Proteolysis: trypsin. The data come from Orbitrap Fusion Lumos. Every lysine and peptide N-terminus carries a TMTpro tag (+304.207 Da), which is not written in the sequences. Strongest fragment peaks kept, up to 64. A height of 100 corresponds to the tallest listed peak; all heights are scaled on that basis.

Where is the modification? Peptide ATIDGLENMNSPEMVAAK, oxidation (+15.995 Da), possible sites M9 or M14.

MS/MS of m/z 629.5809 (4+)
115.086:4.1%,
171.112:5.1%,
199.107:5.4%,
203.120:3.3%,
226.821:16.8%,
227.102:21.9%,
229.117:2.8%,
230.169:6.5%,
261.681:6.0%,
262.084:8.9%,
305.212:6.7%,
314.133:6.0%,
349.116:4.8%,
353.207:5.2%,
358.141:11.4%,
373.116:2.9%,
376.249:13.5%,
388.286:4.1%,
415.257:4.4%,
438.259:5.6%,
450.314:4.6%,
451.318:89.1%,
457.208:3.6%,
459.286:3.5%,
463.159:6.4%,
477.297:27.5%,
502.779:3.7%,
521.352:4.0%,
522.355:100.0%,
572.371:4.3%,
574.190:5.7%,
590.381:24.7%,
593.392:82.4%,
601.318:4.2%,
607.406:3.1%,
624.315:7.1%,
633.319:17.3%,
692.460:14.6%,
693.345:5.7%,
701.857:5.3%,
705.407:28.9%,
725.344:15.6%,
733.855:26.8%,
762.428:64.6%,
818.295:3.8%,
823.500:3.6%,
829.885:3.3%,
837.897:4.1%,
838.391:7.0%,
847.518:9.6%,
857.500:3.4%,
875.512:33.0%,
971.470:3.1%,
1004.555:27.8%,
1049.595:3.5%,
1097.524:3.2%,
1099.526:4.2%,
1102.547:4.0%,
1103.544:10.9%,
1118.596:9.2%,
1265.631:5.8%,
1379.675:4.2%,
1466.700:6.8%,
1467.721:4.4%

Answer: M9 (ATIDGLENM(+15.99)NSPEMVAAK). On the basis of y5 at 823.500, b9 at 1265.631 and b11 at 1466.700, the site that fits is M9, not M14.

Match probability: 0.99
Ion assignments: 171.112 is internal GL | 199.107 is internal PE-CO | 227.102 is internal PE | 229.117 is internal ID | 261.681 is y2(2+) | 262.084 is internal NM(+15.99) | 305.212 is intact tag | 314.133 is internal SPE | 349.116 is internal M(+15.99)NS | 358.141 is internal PEM | 376.249 is b1 | 451.318 is y1 | 457.208 is internal PEMV | 459.286 is b2-H2O | 463.159 is internal NM(+15.99)NS | 477.297 is b2 | 522.355 is y2 | 572.371 is b3-H2O | 590.381 is b3 | 593.392 is y3 | 692.460 is y4 | 705.407 is b4 | 762.428 is b5 | 823.500 is y5 | 847.518 is a6 | 857.500 is b6-H2O | 875.512 is b6 | 1004.555 is b7 | 1049.595 is y7 | 1118.596 is b8 | 1265.631 is b9 | 1379.675 is b10 | 1466.700 is b11